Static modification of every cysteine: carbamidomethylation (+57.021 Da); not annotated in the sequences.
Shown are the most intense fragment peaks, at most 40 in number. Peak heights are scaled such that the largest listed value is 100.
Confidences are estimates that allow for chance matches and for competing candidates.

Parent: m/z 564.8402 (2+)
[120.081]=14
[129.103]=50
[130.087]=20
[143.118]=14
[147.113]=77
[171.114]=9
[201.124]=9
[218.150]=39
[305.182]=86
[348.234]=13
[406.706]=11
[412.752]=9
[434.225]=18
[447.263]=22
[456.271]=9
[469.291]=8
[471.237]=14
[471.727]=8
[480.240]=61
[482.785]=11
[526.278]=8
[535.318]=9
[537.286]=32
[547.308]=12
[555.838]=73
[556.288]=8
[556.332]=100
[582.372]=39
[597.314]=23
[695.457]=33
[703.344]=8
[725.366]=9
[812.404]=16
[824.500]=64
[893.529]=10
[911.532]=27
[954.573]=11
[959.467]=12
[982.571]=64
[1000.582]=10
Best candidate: RAQLLLESAK
Est. probability: 0.99
Intensity explained: 75%
Precursor neutral mass: 1127.666 Da
Stretches of unproven order: R1-L4
Peaks accounted for: 147.113 (y1); 218.150 (y2); 305.182 (y3); 434.225 (y4); 547.308 (y5); 469.291 (b4); 582.372 (b5); 695.457 (b6); 348.234 (b6^2); 824.500 (b7); 412.752 (b7^2); 911.532 (b8); 456.271 (b8^2); 982.571 (b9); 129.103 (y1-18); 130.087 (y1-17); 201.124 (y2-17); 954.573 (y9-18); 893.529 (b8-18); 447.263 (b8-18^2); 482.785 (b9-18^2); 555.838 (parent-18^2); 556.332 (parent-17^2)
Likely co-fragmented peptide: GIFSQADVHR (2+, m/z 565.29): 171.114 (b2); 526.278 (y4); 597.314 (y5); 725.366 (y6); 812.404 (y7); 959.467 (y8)

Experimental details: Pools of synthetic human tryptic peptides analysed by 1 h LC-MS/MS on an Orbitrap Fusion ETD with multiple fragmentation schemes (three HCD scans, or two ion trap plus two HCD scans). MS/MS fragmentation: HCD. Source: synthetic peptides.